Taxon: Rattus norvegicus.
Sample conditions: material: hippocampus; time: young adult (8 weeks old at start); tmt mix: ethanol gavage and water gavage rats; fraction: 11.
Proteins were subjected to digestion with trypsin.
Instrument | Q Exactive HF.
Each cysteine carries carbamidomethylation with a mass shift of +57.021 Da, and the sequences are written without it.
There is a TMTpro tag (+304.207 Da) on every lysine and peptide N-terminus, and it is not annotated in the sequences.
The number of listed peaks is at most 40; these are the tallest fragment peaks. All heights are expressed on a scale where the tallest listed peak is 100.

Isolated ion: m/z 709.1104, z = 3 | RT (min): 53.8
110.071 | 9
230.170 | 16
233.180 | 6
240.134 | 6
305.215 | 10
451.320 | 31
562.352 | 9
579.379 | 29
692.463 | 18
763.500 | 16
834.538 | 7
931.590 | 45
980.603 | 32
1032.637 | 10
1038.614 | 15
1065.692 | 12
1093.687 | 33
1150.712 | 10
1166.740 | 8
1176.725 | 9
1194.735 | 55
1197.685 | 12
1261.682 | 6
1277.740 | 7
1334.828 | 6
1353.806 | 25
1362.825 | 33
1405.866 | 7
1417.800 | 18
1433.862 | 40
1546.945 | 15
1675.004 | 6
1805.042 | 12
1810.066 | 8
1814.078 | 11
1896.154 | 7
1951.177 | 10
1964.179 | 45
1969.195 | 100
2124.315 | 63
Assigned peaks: 451.320 [y1 +K]; 579.379 [y2 +Q]; 692.463 [y3 +I]; 763.500 [y4 +A]; 834.538 [y5 +A]; 931.590 [y6 +P]; 1032.637 [y7 +T]; 980.603 [b4]; 1093.687 [b5 +I]; 1194.735 [b6 +T]; 1362.825 [b8 +PA]; 1433.862 [b9 +A]; 1546.945 [b10 +I]; 1675.004 [b11 +Q]; 562.352 [y2-NH3]; 1176.725 [b6-H2O]; 1065.692 [a5]; 1166.740 [a6]; 1334.828 [a8]; 1405.866 [a9]; 240.134 [int(PAA)]; 305.215 [cleaved tag]
Peptide matches:
* GKGEITPAAIQK: 0.99
PTMs: only the fixed ones | Chemical formula: C77[13C]21H168N18[15N]6O26 | Precursor error: +0.3 ppm | Share of listed intensity explained: 54%